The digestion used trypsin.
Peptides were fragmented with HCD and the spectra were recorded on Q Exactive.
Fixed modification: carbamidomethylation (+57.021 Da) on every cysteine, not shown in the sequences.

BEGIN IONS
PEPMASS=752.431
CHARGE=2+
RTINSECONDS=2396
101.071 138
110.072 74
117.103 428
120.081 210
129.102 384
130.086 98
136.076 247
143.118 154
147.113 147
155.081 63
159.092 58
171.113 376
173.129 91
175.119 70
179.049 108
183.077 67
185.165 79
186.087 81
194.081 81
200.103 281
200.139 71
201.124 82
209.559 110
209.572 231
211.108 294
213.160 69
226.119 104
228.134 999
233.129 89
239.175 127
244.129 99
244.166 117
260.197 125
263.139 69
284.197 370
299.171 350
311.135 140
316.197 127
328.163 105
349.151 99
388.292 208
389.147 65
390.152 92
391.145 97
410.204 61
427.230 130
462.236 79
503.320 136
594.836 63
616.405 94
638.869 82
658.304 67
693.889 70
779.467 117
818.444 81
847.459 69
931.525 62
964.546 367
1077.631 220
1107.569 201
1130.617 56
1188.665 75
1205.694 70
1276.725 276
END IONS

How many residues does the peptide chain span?
The peptide has 13 residues.

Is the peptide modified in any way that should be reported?
No, none.

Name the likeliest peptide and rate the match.
VQAQLGQYLDKLK (99%)

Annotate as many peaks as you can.
b2 228.134, y1-18 129.102, internal-LG 171.113, y8 964.546, b3 299.171, b2-17 211.108, internal-QA 200.103, y11 1276.725, Y immonium 136.076, y9 1077.631, y3 388.292, internal-LG-28 143.118, y1 147.113, Q immonium 101.071, y4 503.320, b4 427.230, y2 260.197, y6 779.467, internal-QAQ 328.163, internal-DK 244.129, internal-GQY 349.151, y1-17 130.086, y5 616.405, y11^2 638.869, internal-GQ 186.087, internal-LGQY 462.236, y10-17 1188.665, a2 200.139, y12-18^2 693.889, y10 1205.694, y10-17^2 594.836, b4-17 410.204